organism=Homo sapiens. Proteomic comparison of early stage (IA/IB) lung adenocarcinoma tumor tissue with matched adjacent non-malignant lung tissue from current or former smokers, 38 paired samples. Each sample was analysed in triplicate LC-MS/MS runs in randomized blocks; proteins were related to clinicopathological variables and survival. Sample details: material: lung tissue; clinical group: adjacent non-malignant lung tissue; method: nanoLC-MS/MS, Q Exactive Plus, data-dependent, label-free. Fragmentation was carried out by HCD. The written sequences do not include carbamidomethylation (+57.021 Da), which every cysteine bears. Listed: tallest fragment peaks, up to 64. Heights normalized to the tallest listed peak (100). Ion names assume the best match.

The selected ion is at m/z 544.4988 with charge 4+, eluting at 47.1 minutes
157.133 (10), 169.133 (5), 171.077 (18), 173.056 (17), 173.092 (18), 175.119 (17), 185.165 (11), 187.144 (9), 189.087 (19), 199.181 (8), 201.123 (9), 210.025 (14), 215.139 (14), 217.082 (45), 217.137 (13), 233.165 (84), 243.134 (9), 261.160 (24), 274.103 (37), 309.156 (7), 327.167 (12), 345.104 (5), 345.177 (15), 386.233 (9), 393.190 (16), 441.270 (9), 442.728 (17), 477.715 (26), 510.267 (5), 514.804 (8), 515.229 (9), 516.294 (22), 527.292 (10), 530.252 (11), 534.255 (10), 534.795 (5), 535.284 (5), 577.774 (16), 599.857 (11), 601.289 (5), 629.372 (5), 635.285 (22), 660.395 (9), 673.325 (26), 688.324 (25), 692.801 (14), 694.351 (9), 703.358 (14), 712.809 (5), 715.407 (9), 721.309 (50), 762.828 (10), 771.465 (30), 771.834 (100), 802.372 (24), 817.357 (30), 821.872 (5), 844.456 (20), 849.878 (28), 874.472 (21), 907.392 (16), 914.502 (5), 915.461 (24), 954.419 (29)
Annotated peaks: {"DG internal": 173.056, "y1+": 175.119, "LT-CO internal": 187.144, "TD-CO internal": 189.087, "VT internal": 201.123, "LT internal": 215.139, "TD internal": 217.082, "a2+": 233.165, "b2+": 261.160, "TDG internal": 274.103, "y3+": 393.190, "y8++": 477.715, "y4+": 530.252, "b5+": 534.255, "y10++": 577.774, "y5+": 601.289, "y11++": 635.285, "y6+": 688.324, "y12++": 692.801, "y13++": 721.309, "y14-H2O++": 762.828, "y14++": 771.834, "y7+": 817.357, "y16++": 849.878, "y17++": 907.392, "y8+": 954.419}
Assignment: FLTDGVTGN[+0.9840]DSLHESAHSMR
Est. probability: 0.99
Elemental formula: C90H139N27O34S | Calculated monoisotopic mass: 2173.9698 Da | Precursor mass error: -1.7 ppm | Bonds covered: 16 of 19